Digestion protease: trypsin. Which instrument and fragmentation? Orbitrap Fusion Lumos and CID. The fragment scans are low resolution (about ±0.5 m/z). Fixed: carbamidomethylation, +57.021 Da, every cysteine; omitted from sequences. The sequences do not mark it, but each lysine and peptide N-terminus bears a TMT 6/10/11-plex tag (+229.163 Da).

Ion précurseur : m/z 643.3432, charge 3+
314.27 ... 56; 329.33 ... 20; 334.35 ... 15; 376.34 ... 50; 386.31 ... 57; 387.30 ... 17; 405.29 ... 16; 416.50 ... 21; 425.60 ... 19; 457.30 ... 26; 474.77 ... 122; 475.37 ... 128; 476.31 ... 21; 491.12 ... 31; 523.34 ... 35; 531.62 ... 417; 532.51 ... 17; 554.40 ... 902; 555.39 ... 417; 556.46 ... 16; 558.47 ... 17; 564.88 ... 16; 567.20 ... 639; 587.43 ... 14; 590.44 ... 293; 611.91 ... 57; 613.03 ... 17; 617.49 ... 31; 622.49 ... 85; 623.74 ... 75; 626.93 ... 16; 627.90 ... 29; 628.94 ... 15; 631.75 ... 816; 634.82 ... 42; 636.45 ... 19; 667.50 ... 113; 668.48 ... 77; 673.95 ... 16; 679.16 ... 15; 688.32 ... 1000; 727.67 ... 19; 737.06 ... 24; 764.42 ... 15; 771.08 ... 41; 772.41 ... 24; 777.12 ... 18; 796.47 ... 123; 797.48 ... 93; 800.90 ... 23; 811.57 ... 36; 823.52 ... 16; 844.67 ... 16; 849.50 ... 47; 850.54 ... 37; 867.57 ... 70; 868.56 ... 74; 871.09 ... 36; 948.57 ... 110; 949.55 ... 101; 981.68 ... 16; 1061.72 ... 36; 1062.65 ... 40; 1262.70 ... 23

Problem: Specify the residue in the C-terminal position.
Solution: Arginine, symbol R.

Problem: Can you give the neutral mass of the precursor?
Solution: The expression (m/z − 1.00728) × 3 evaluates to 1927.008 Da.

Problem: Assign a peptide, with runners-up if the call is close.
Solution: NMDTSAVLAEIPAGPGR
Confidence: 99%

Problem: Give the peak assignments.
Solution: 386.31 y4, 554.40 y6, 667.50 y7, 796.47 y8, 867.57 y9, 491.12 y10++, 475.37 b2, 590.44 b3, 849.50 b6, 948.57 b7, 474.77 b7++, 531.62 b8++, 567.20 b9++, 631.75 b10++, 688.32 b11++, 1062.65 y11-NH3, 622.49 b10-H2O++, 868.56 b16-H2O++, 387.30 y4 13C, 476.31 b2 13C, 555.39 y6 13C

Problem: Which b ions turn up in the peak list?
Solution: b2, b3, b6, b7, b8, b9, b10 and b11.

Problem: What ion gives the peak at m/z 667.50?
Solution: Identity of m/z 667.50: y7 - the last 7 residues (IPAGPGR), charge 1+.